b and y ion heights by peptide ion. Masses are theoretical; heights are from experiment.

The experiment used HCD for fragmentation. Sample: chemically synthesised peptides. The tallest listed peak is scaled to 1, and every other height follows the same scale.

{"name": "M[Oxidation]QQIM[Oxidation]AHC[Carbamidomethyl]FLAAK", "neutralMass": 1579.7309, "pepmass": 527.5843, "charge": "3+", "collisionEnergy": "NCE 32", "ms2": [[147.113,0.680,"y1+"],[218.150,0.520,"y2+"],[276.101,0.330,"b2+"],[289.187,0.370,"y3+"],[402.271,0.140,"y4+"],[404.160,0.180,"b3+"],[423.718,0.410,"y7++"],[459.237,0.420,"y8++"],[516.707,0.140,"b8++"],[517.244,0.100,"b4+"],[532.754,0.830,"y9++"],[549.340,0.200,"y5+"],[589.296,1.000,"y10++"],[590.241,0.120,"b9++"],[653.326,0.260,"y11++"],[709.370,0.590,"y6+"],[717.355,0.040,"y12++"],[846.429,0.290,"y7+"],[917.466,0.280,"y8+"],[1064.502,0.130,"y9+"]]}

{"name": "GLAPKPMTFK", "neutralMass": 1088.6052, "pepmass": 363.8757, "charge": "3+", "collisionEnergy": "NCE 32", "ms2": [[147.113,0.270,"y1+"],[171.113,0.370,"b2+"],[242.150,0.020,"b3+"],[294.181,0.190,"y2+"],[312.165,0.030,"y5++"],[376.212,0.050,"y6++"],[395.229,0.250,"y3+"],[424.739,0.130,"y7++"],[460.257,0.050,"y8++"],[526.269,0.090,"y4+"],[623.322,1.000,"y5+"],[751.417,0.160,"y6+"],[848.470,0.030,"y7+"]]}

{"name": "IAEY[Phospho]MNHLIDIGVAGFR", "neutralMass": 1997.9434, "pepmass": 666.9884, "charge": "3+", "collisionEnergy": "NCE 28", "ms2": [[175.119,0.030,"y1+"],[185.128,0.230,"b2+"],[314.171,0.020,"b3+"],[379.209,0.110,"y3+"],[450.246,0.150,"y4+"],[470.175,0.160,"b7++"],[526.717,0.140,"b8++"],[549.314,0.070,"y5+"],[583.259,0.020,"b9++"],[599.341,0.020,"y11++"],[606.336,0.400,"y6+"],[640.773,0.190,"b10++"],[656.362,0.020,"y12++"],[719.420,0.210,"y7+"],[721.882,0.020,"y13++"],[802.284,0.020,"b6+"],[834.447,0.400,"y8+"],[843.397,0.230,"y14++"],[907.918,0.570,"y15++"],[939.343,0.110,"b7+"],[943.437,1.000,"y16++"],[947.531,0.260,"y9+"],[1052.427,0.100,"b8+"],[1060.615,0.100,"y10+"],[1197.674,0.030,"y11+"],[1280.538,0.090,"b10+"]]}

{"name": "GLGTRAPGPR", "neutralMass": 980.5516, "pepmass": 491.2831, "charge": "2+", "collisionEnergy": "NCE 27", "ms2": [[171.113,0.569,"b2+"],[175.119,0.708,"y1+"],[228.134,0.185,"b3+"],[272.172,0.123,"y2+"],[329.182,0.123,"b4+"],[377.720,0.169,"y7++"],[406.230,0.185,"y8++"],[426.246,1.000,"y4+"],[485.283,0.569,"b5+"],[497.283,0.785,"y5+"],[556.320,0.584,"b6+"],[710.394,0.508,"b8+"],[807.447,0.415,"b9+"]]}

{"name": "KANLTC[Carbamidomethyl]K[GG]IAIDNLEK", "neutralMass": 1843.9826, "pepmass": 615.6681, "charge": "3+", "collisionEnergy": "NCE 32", "ms2": [[147.113,0.100,"y1+"],[200.139,0.050,"b2+"],[276.155,0.080,"y2+"],[314.182,0.060,"b3+"],[389.239,0.080,"y3+"],[427.266,0.110,"b4+"],[465.745,0.080,"b7++"],[503.282,0.170,"y4+"],[528.314,0.110,"b5+"],[579.330,0.040,"y9++"],[618.309,0.260,"y5+"],[688.345,0.160,"b6+"],[731.393,0.410,"y6+"],[802.430,1.000,"y7+"],[915.515,0.310,"y8+"],[930.483,0.150,"b7+"],[1157.652,0.040,"y9+"]]}

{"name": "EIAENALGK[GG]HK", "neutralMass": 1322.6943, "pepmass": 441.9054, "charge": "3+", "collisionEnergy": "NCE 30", "ms2": [[147.113,0.240,"y1+"],[243.134,0.070,"b2+"],[284.172,0.210,"y2+"],[292.169,0.050,"y4++"],[348.711,0.160,"y5++"],[384.230,0.190,"y6++"],[441.251,0.690,"y7++"],[505.773,0.370,"y8++"],[526.310,0.160,"y3+"],[541.291,1.000,"y9++"],[583.331,0.930,"y4+"],[597.833,0.060,"y10++"],[696.415,0.540,"y5+"],[767.452,0.250,"y6+"],[881.495,0.220,"y7+"]]}

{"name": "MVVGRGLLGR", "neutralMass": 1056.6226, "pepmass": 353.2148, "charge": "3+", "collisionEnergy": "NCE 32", "ms2": [[175.119,0.200,"y1+"],[231.116,0.040,"b2+"],[232.140,0.050,"y2+"],[336.219,0.020,"y6++"],[345.224,0.060,"y3+"],[364.730,0.180,"y7++"],[414.264,1.000,"y8++"],[458.309,0.020,"y4+"],[463.798,0.630,"y9++"],[515.330,0.210,"y5+"],[671.431,0.050,"y6+"]]}

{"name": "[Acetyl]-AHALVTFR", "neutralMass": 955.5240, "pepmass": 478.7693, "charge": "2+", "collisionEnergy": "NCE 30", "ms2": [[175.119,0.110,"y1+"],[251.114,0.860,"b2+"],[322.151,0.540,"b3+"],[322.187,0.050,"y2+"],[422.245,1.000,"y7++"],[423.235,0.180,"y3+"],[435.235,0.190,"b4+"],[522.303,0.390,"y4+"],[534.303,0.050,"b5+"],[635.388,0.730,"y5+"],[706.425,0.950,"y6+"],[843.484,0.020,"y7+"]]}